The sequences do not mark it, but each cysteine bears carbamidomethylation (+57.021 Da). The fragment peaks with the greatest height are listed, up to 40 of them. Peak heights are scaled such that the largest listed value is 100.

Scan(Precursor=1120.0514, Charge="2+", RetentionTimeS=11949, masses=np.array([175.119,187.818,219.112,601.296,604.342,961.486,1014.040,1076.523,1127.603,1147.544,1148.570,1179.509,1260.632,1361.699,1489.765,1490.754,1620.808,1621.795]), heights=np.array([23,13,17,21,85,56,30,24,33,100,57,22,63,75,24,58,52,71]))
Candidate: FATEGLMQTLADELDGTSAIR [high]
Formula: C95H155N25O35S; Calculated monoisotopic mass: 2238.0838 Da; Mass error: +2.0 ppm; Cleavages seen: 10 of 20; Taxon: Pseudomonas aeruginosa; Residues the ladder does not order: F1-A2, T3-L6, E13-D15, G16-I20
Marked peaks: 175.12 [y1]; 219.11 [b2]; 601.30 [b6-H2O]; 604.34 [y6]; 961.49 [y9]; 1076.52 [y10]; 1147.54 [y11]; 1260.63 [y12]; 1361.70 [y13]; 1489.77 [y14]; 1620.81 [y15]

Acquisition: The biological material was derived from Pseudomonas aeruginosa PAO1. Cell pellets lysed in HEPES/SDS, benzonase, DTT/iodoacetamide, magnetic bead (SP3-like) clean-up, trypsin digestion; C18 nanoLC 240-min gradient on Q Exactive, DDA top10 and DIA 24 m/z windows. Recorded for this sample: material: cells; medium: M9 minimal medium; time: 16 h (mid-log phase). Digestion: trypsin. The instrument used was Q Exactive.